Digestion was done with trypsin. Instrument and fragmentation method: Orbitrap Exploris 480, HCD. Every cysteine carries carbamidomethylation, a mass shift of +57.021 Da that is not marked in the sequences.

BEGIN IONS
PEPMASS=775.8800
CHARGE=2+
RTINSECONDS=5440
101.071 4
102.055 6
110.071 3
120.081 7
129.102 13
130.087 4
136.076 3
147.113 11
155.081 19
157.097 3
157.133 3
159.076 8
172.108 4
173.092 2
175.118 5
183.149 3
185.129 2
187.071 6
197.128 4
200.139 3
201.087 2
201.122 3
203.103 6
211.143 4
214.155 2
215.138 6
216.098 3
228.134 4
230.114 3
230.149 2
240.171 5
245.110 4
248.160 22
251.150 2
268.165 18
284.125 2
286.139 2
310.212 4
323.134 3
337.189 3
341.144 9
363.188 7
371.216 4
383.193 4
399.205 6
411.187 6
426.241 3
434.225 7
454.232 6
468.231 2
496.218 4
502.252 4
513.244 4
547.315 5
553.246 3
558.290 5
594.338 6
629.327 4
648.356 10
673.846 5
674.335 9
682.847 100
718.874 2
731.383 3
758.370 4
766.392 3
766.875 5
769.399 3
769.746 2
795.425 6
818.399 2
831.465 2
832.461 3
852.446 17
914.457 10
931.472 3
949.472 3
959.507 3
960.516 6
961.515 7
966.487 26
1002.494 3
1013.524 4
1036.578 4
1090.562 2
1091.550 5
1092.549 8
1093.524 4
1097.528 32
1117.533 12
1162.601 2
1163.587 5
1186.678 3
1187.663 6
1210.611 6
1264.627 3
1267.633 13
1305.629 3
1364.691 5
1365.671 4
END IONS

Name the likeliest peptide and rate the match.
- DAPGLMNGFTLADTK [high]

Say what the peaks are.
{"immonium F": 120.081, "y1-H2O": 129.102, "y1-NH3": 130.087, "y1": 147.113, "internal PG": 155.081, "internal LA-CO": 157.133, "a2": 159.076, "internal LA": 185.129, "b2": 187.071, "internal TL-H2O": 197.128, "internal TL": 215.138, "y2-H2O": 230.149, "y2": 248.160, "internal PGL": 268.165, "b3": 284.125, "b4-H2O": 323.134, "b4": 341.144, "y3": 363.188, "internal PGLM": 399.205, "y4": 434.225, "b5": 454.232, "y6": 648.356, "y13-H2O(2+)": 673.846, "y13-NH3(2+)": 674.335, "y13(2+)": 682.847, "p-H2O(2+)": 766.875, "y7": 795.425, "y8": 852.446, "y9": 966.487, "y10": 1097.528, "b11": 1117.533, "y11": 1210.611, "y12": 1267.633, "y13": 1364.691}

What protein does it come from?
Retaining alpha-galactosidase (BILFYP9_03646, A0A6N2WLZ1, Bacteroides intestinalis), residues 69 to 83; number of other genes with the same peptide: 6.